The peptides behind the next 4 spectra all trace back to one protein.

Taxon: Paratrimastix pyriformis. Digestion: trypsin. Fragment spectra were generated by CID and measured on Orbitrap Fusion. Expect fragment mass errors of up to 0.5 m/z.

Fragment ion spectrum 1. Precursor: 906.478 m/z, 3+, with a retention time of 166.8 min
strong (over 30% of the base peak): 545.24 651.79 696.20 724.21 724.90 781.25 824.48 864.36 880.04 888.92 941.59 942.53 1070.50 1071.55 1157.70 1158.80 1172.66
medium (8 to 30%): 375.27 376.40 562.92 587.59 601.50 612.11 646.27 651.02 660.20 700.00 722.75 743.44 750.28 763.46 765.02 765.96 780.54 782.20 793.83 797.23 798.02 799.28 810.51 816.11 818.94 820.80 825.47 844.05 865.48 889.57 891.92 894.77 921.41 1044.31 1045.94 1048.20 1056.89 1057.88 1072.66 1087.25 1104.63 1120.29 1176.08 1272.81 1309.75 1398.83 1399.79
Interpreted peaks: y3 375.27; y5 545.24; y8 941.59; y9 1070.50; y10 1157.70; y13 1398.83; y13²⁺ 700.00; b4 750.28; b5 864.36; b11²⁺ 696.20; b12²⁺ 724.21; b13²⁺ 781.25; b14²⁺ 824.48; b15²⁺ 888.92; b18²⁺ 1087.25; b15-H2O²⁺ 880.04; b5+i 865.48; y8+i 942.53; y10+i 1158.80; y13+i 1399.79
Suggested sequence: (+229.16)-EMIFNPSATVAGLSEPLWGIEAR (prob. 0.99)

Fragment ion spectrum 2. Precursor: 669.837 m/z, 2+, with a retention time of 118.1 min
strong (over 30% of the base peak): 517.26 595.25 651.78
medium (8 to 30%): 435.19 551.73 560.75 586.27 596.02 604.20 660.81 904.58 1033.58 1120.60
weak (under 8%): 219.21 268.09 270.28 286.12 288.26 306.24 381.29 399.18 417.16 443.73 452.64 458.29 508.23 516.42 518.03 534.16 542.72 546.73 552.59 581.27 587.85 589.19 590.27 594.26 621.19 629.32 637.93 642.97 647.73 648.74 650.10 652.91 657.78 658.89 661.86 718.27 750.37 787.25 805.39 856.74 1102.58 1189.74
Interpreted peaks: y2 219.21; y3 306.24; y4 435.19; y6 621.19; b3 589.19; b4 718.27; b5 805.39; b6 904.58; b7 1033.58; b8 1120.60; y3-H2O 288.26; y4-H2O 417.16; b8-H2O 1102.58; b9-H2O 1189.74; p-H2O²⁺ 660.81
Suggested sequence: (+229.16)-VEMESVESSL (prob. 0.99)

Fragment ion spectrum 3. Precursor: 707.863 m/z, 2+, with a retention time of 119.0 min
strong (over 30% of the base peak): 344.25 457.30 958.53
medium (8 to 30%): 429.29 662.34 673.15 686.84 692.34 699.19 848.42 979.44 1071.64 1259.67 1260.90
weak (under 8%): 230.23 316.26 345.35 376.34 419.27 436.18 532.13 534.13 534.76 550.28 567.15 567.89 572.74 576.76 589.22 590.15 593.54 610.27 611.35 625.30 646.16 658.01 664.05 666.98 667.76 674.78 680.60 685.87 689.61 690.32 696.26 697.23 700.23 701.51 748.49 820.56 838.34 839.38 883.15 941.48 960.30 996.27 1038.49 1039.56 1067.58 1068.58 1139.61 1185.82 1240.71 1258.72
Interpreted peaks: y3 436.18; y4 567.15; y7 958.53; y8 1071.64; b1 344.25; b2 457.30; b4 701.51; b5 848.42; b6 979.44; b7 1139.61; b8 1240.71; y3-NH3 419.27; y4-NH3 550.28; y5-H2O 696.26; y5-NH3 697.23; y7-NH3 941.48; a1 316.26; a2 429.29; a5 820.56; p-H2O²⁺ 699.19
Suggested sequence: (+229.16)-NIPFFMC(+57.02)TR (prob. 0.99)

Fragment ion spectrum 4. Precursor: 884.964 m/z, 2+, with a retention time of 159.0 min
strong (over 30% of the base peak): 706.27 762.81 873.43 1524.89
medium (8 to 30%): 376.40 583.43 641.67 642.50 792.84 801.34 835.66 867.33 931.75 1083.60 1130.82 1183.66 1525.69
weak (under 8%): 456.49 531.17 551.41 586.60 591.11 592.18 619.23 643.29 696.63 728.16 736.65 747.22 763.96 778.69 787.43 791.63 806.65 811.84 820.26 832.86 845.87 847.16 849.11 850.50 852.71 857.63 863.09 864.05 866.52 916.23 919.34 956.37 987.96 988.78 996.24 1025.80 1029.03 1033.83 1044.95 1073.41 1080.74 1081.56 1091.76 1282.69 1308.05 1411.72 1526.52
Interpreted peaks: b2 456.49; b5 791.63; b9 1183.66; b10 1282.69; b11 1411.72; b12 1524.89; y8-H2O 873.43; a6 850.50
Suggested sequence: (+229.16)-ILYGDSFSAVEIPE (prob. 0.99)

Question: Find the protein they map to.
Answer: Beta-alanine synthase (PAPYR_7641, A0ABQ8UCJ0).

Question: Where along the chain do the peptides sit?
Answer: VEMESVESSL (7-16), ILYGDSFSAVEIPE (30-43), NIPFFMCTR (125-133), EMIFNPSATVAGLSEPLWGIEAR (254-276).

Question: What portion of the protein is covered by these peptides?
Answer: The sequence coverage is 56 of 410 residues, equal to 14%.